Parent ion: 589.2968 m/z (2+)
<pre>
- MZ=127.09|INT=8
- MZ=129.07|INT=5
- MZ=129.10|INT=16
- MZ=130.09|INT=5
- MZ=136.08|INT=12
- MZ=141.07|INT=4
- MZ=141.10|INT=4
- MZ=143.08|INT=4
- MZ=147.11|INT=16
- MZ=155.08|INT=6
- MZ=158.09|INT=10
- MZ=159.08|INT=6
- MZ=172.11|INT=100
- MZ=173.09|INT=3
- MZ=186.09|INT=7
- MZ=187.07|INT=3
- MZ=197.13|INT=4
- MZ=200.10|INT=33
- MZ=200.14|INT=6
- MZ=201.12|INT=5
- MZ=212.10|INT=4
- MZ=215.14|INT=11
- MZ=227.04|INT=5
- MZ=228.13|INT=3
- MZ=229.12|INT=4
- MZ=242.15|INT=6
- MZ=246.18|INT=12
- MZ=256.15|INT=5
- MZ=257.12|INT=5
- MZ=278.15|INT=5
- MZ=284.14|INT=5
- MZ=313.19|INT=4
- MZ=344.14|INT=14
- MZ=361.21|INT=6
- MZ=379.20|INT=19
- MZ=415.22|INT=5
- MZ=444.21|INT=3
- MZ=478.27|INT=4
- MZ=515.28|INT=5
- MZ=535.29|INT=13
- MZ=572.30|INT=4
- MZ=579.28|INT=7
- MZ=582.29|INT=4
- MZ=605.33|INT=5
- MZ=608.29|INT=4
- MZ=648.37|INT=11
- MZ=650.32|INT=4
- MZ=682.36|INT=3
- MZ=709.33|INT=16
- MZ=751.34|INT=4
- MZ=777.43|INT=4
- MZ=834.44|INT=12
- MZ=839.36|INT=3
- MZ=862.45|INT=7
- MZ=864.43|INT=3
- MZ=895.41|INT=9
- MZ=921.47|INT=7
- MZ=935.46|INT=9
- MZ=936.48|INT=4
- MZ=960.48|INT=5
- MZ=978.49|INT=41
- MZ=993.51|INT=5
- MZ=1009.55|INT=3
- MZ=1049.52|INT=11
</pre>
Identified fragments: 172.11 -> a2; 978.49 -> y10; 200.10 -> b2; 379.20 -> y3; 129.10 -> y1-H2O; 147.11 -> y1; 535.29 -> y5; 834.44 -> y8; 1049.52 -> y11; 648.37 -> y6; 921.47 -> y9; 159.08 -> int. GE-CO; 130.09 -> y1-NH3; 257.12 -> b3; 960.48 -> y10-H2O; 278.15 -> y2; 201.12 -> int. VT; 129.07 -> b1; 478.27 -> y4; 187.07 -> int. GE
ID: [+57.0215]-AAGSGELGVTMK
How sure: favoured
Measured neutral mass: 1176.579 Da

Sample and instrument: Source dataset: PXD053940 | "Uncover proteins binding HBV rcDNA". Species: Homo sapiens. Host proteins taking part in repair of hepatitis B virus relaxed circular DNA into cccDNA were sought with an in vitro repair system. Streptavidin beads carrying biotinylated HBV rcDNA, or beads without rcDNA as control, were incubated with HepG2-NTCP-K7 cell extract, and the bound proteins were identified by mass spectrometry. Biotinylated HBV rcDNA on streptavidin magnetic beads incubated 5 min with HepG2-NTCP-K7 extract; washed, proteins eluted in 8 M urea, digested; LC-MS/MS on Orbitrap Exploris 480. Sample details: strain: HepG2-NTCP-K7; material: cell extract; time: 5 min; extract: streptavidin bead pull-down, urea elution. The peptides result from digestion with trypsin. MS/MS on Orbitrap Exploris 480, fragmentation by HCD.